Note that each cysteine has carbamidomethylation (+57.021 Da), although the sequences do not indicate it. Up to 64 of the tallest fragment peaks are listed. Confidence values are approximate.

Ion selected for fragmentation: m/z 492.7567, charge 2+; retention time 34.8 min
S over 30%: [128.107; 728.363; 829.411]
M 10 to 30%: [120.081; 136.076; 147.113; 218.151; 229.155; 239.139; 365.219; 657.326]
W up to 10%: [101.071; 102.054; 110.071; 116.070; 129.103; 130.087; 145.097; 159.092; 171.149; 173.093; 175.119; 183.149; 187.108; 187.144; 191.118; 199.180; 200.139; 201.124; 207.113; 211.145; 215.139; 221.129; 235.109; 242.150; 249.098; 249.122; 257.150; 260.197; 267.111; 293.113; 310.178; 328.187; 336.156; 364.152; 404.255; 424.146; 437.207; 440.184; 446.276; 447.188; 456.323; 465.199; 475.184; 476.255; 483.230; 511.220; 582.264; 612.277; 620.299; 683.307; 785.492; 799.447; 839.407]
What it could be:
1. (ac)-LTAYEFAK, near certain
Elemental formula: C47H69N9O14; Precursor error: +2.5 ppm; Share of listed intensity explained: 83%; Backbone bonds with an ion: 6 of 7; Protein match: Estradiol 17-beta-dehydrogenase 11 (HSD17B11, Q8NBQ5); Organism: Homo sapiens; Neutral mass: 983.499 Da
Labelled peaks: 147.11: y1, 218.15: y2, 365.22: y3, 657.33: y5, 728.36: y6, 829.41: y7, 257.15: b2, 328.19: b3, 620.30: b5, 129.10: y1-H2O, 130.09: y1-NH3, 200.14: y2-H2O, 201.12: y2-NH3, 476.26: y4-H2O, 239.14: b2-H2O, 310.18: b3-H2O, 128.11: a1, 229.16: a2, 145.10: int TA-CO, 173.09: int TA, 207.11: int AY-CO, 235.11: int AY, 293.11: int YE, 336.16: int TAY, 364.15: int AYE, 440.18: int YEF, 465.20: int TAYE, 511.22: int AYEF, 102.05: imm(E), 120.08: imm(F), 136.08: imm(Y)

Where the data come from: This one is from Homo sapiens. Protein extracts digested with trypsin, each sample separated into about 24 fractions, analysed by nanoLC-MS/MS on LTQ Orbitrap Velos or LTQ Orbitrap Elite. The peptides come from proteins digested with trypsin. Precursor fragmentation: HCD.